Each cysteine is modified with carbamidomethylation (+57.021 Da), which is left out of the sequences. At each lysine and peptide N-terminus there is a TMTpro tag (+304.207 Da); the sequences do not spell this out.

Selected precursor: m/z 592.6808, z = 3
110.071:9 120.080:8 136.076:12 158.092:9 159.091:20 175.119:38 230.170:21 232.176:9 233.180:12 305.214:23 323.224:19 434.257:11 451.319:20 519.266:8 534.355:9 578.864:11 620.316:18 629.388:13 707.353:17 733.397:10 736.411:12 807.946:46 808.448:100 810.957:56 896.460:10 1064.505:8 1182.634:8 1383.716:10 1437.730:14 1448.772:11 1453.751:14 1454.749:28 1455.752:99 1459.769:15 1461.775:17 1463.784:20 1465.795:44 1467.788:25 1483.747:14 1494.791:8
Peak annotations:
175.119 y1
519.266 y4
620.316 y5
733.397 y6
896.460 y7
578.864 b4++
629.388 b5++
158.092 y1-NH3
136.076 imm Y
159.091 imm W
305.214 whole tag
Top candidate: E[Methyl]KYLTWASR
Match probability: 90%
Other possibilities: none in contention
Formula: C70[13C]14H132N16[15N]4O21; Calculated mass: 1775.0227 Da; Error: -1.2 ppm; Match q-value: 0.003; Neutral mass: 1775.021 Da

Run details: The analysed material came from Homo sapiens. Digest: trypsin. These are HCD spectra acquired on Orbitrap Exploris 480.